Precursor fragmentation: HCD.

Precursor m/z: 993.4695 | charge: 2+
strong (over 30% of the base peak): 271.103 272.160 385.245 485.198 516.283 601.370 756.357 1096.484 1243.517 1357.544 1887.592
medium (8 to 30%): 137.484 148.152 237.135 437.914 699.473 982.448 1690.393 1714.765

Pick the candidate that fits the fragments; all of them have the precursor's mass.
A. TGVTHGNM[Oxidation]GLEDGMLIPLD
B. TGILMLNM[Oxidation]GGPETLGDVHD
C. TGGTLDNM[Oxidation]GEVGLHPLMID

(B)

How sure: 98%
Matched peaks:
- 272.160: b3
- 1096.484: y11
- 271.103: y2
- 1243.517: y12
- 1357.544: y13
- 756.357: y7
- 385.245: b4
- 485.198: y4
- 516.283: b5
- 1714.765: y16
- 982.448: y9
- 237.135: internal VH